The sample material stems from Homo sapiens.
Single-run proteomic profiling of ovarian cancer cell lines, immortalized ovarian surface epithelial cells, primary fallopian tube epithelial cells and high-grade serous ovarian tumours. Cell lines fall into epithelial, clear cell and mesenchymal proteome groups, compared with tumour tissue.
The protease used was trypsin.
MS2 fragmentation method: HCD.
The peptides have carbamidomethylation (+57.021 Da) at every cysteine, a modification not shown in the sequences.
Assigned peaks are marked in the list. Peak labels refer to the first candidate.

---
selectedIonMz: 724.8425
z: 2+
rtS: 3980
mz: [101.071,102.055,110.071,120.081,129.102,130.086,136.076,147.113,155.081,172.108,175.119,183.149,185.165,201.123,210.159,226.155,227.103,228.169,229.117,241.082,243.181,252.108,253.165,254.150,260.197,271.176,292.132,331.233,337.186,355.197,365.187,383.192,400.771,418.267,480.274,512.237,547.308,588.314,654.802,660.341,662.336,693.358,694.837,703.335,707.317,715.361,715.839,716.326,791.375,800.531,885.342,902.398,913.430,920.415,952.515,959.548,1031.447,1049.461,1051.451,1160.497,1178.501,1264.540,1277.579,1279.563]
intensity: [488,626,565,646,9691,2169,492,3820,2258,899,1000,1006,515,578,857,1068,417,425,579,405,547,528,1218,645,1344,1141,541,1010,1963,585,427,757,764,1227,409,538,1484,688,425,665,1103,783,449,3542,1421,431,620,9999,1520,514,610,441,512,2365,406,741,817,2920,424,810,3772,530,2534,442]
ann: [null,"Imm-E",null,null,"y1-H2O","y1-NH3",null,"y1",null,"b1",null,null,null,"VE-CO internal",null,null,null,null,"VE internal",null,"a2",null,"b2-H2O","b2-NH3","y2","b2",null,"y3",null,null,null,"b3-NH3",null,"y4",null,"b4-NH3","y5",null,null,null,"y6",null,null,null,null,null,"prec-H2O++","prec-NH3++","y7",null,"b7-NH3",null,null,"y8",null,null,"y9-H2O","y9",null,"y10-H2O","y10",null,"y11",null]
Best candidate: (carb)-KVEEEEDESALK
How sure: very strong, 99%
Next best: n/a
Molecular formula: C59H97N15O27 | Matched intensity: 67% | Bond coverage: 11 of 11 | Species: Homo sapiens | Residues whose order the peaks leave open: none